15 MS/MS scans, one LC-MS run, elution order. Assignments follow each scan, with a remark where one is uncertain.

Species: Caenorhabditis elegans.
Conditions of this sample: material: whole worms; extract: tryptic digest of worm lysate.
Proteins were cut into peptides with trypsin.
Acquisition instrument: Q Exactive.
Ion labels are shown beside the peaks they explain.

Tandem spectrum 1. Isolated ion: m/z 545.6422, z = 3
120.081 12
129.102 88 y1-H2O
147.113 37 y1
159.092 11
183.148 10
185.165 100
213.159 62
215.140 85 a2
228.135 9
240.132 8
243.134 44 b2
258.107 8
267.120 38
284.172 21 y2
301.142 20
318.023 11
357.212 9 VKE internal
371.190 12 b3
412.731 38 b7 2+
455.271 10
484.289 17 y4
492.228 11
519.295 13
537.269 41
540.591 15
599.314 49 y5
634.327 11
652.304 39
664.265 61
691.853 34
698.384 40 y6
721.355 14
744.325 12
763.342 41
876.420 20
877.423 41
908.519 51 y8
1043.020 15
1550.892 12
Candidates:
* IEQVKEPIVDSLHK	99%
Calculated monoisotopic mass: 1633.9039 Da
Error: +0.5 ppm
From protein: Reticulon-like protein (ret-1, G5EDI2)
Protein positions: 2874-2887

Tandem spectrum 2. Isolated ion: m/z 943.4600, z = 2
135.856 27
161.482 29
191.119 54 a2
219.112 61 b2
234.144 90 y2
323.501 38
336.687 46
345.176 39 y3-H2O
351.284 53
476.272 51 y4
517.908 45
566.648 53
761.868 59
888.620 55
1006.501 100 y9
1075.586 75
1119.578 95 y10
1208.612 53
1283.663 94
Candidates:
* AFEQQYLGTKEDIESK	90%
Calculated monoisotopic mass: 1884.9105 Da
Error: -2.7 ppm
From protein: Probable V-type proton ATPase subunit G (vha-10, P91303)
Protein positions: 57-72

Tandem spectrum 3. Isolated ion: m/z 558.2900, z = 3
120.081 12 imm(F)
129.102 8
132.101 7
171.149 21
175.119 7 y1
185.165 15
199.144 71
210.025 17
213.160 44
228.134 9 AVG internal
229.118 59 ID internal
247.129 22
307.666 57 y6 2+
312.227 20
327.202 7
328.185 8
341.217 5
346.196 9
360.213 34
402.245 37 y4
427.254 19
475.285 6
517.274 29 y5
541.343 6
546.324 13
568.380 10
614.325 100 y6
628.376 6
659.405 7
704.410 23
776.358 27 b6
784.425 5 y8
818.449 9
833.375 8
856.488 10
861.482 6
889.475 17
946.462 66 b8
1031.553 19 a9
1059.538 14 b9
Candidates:
* FDREIDIGIPDAVGR	99%
Calculated monoisotopic mass: 1671.8580 Da
Error: -5.9 ppm

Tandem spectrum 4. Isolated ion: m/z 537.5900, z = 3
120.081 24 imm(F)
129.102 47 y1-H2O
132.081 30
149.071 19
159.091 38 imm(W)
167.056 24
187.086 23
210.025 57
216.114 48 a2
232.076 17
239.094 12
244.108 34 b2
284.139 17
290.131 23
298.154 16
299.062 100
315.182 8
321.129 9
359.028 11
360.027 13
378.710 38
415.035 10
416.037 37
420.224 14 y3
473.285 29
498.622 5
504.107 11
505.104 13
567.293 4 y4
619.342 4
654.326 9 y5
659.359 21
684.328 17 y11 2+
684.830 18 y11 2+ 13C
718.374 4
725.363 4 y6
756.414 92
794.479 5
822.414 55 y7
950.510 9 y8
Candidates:
* GWC[+57.0215]AWKPASFWSK	99%
Calculated monoisotopic mass: 1609.7500 Da
Error: -1.1 ppm
From protein: Ufm1-specific protease (odr-8, Q94218)
Protein positions: 561-573

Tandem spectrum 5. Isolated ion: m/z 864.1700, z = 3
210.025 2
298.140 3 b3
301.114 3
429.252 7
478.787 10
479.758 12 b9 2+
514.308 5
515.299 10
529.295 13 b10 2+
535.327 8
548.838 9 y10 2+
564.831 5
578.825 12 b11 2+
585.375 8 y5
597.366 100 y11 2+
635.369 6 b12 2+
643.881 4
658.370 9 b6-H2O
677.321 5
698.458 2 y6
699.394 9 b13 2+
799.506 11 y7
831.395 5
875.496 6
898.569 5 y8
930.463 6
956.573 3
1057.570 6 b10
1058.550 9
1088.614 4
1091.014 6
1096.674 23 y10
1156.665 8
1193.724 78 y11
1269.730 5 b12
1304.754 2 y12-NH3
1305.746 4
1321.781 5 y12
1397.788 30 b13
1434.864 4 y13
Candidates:
* [+42.0106]-SAPLKHPNAVVLQPPTVTISPLIR	90%
Calculated monoisotopic mass: 2589.5006 Da
Error: -4.8 ppm
From protein: ATP synthase F(0) complex subunit e, mitochondrial (CELE_R04F11.2, Q21732)
Protein positions: 2-25

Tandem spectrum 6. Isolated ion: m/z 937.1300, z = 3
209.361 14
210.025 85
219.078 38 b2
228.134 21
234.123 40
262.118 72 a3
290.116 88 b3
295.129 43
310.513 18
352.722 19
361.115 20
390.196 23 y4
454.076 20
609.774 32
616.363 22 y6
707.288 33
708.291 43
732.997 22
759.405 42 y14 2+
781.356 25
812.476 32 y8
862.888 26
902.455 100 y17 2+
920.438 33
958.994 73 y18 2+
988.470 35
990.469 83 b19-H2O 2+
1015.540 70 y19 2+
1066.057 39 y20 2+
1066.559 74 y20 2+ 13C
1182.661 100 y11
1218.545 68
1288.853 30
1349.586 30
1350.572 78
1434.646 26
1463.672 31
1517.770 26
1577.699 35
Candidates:
* SMAANGFTILGNDPTHPIC[+57.0215]PVLLGDAK	90%
Calculated monoisotopic mass: 2808.3939 Da
Error: -9.1 ppm
From protein: Aminotransferase class I/classII large domain-containing protein (CELE_T25B9.1, Q22768)
Protein positions: 316-342

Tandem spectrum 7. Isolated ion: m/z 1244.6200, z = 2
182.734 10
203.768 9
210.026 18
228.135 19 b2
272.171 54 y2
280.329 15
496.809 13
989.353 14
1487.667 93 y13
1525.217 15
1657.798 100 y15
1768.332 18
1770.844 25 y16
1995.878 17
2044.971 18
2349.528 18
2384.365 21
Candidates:
* NLDYVLLGLGDSNYSSYQTIPR	60%

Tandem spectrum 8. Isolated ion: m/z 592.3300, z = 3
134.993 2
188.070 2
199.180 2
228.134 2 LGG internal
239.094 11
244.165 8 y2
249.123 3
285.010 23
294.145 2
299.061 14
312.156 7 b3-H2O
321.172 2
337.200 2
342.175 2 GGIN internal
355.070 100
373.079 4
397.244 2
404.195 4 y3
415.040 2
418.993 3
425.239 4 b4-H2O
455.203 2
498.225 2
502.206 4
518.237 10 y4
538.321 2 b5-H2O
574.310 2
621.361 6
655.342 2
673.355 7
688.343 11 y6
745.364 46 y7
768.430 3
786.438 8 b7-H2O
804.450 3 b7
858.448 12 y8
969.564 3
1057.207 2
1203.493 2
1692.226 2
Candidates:
* ETVLITFLLGGINC[+57.0215]PK	90%
Calculated monoisotopic mass: 1773.9699 Da
Error: -1.0 ppm
From protein: Staphylococcal nuclease domain-containing protein 1 (tsn-1, Q19328)
Protein positions: 546-561

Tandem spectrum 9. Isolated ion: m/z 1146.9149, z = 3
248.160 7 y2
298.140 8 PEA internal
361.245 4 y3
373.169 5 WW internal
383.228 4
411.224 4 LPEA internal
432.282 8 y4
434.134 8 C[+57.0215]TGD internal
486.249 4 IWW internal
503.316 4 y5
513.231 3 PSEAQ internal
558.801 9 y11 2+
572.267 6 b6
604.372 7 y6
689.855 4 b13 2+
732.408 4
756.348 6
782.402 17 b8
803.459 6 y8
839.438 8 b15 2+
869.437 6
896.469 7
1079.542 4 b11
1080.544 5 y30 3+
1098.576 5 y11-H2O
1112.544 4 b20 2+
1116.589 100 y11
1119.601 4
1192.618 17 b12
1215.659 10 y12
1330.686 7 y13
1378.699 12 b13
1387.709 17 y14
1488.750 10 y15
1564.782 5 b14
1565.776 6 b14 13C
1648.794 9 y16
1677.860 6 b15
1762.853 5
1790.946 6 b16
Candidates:
* AKGGEEPLPEAIWWLLC[+57.0215]TGDVPSEAQTAAITK	99%
Calculated monoisotopic mass: 3437.7177 Da
Error: +1.5 ppm
From protein: Probable citrate synthase, mitochondrial (cts-1, P34575)
Protein positions: 110-141

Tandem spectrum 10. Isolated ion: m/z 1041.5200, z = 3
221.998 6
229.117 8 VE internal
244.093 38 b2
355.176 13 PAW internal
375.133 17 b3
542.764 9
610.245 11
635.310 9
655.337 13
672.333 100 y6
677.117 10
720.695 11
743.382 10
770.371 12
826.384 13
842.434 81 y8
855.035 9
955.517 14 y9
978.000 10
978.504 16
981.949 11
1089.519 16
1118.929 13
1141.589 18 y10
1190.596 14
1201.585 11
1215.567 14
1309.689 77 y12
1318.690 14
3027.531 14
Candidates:
* DQMIGWVEELKNEQLPAWLGLPNNAEK	90%
Calculated monoisotopic mass: 3121.5543 Da
Error: -5.2 ppm
From protein: Dynein heavy chain, cytoplasmic (dhc-1, Q19020)
Protein positions: 4251-4277

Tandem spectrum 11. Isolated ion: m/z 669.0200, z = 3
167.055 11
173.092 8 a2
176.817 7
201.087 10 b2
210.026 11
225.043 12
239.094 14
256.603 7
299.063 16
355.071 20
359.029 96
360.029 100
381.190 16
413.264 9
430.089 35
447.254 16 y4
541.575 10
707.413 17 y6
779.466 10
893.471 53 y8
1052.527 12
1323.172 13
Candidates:
* AELDKIAEEIGEFLTAQK	60%

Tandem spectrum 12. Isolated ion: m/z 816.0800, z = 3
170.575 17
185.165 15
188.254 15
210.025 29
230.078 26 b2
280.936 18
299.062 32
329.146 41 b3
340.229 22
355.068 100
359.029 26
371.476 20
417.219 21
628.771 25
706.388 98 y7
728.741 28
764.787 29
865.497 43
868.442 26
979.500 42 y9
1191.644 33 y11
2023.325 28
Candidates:
* NDVFYNAFGNIVLIC[+57.0215]GFGNIAK	60%

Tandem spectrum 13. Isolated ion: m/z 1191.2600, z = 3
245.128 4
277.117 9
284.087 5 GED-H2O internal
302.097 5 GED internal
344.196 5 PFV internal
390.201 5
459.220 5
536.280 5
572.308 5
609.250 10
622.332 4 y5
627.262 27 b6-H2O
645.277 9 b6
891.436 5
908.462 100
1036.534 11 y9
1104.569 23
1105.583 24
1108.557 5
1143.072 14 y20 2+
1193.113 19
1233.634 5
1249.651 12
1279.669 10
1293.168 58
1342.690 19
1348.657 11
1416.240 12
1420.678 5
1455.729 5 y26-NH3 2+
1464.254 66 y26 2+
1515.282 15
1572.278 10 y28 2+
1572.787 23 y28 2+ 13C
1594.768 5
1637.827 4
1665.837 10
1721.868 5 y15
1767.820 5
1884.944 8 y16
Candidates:
* ELGEDTPFVSIVASEIYSNEINKTEALTQAFR	60%

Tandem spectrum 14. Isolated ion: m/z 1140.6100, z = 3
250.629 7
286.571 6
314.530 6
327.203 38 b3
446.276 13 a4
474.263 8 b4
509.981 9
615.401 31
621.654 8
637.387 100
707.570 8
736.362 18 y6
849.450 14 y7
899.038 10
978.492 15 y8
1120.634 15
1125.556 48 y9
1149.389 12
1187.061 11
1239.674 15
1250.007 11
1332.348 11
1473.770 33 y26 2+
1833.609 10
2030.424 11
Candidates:
* VLNFPSVVLQHFLVGLTSTELFELTQC[+57.0215]SLK	60%

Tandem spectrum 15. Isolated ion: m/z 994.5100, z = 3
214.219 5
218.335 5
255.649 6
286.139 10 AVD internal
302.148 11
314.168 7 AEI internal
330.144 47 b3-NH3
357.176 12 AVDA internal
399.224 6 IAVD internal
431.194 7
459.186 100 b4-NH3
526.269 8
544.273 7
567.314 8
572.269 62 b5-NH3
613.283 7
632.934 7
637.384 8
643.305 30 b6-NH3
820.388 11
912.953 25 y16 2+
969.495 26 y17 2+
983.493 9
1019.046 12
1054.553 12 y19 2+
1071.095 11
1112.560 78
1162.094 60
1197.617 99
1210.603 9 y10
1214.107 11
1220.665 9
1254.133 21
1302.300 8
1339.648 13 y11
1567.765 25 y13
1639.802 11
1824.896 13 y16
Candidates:
* QFAEIAVDAVLSVADIESKDVNFEMIK	90%
Calculated monoisotopic mass: 2980.5103 Da
Error: -0.7 ppm
From protein: T-complex protein 1 subunit epsilon (cct-5, P47209)
Protein positions: 183-209